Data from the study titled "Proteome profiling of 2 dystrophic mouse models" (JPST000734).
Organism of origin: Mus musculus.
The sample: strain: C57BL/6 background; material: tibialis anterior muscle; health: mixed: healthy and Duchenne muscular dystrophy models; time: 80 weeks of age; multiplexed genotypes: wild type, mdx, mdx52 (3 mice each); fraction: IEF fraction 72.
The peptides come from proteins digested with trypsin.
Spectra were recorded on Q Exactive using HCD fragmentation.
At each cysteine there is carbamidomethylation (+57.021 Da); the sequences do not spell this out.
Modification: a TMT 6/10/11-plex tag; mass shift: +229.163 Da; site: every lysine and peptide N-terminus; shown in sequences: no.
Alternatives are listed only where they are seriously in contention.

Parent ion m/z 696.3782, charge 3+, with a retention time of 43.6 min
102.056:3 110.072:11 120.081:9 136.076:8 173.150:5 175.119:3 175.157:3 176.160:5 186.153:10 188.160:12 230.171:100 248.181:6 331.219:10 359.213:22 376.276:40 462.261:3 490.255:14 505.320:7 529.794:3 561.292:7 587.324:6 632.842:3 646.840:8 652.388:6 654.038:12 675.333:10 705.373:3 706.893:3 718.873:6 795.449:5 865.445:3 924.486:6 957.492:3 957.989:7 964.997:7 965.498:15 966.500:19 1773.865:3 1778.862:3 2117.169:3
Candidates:
1) EMANMKEE[+14.0157]FEK (confidence 0.90)
Mods: methylation on E8; Formula: C83[13C]12H154N17[15N]3O27S2; Mass error: +3.8 ppm; Intensity explained: 61%; Protein: Myosin-1 (Myh1, Q5SX40); Taxon: Mus musculus; Observed mass: 2086.113 Da; Order not shown by the fragments: M5-K6
Interpreted peaks: 102.056 -> imm(E), 120.081 -> imm(F), 230.171 -> intact tag, 331.219 -> a(1), 359.213 -> b(1), 376.276 -> y(1), 462.261 -> a(2), 490.255 -> b(2), 505.320 -> y(2), 561.292 -> b(3), 646.840 -> b(7)^2, 652.388 -> y(3), 675.333 -> b(4), 706.893 -> y(7)^2, 795.449 -> y(4), 924.486 -> y(5)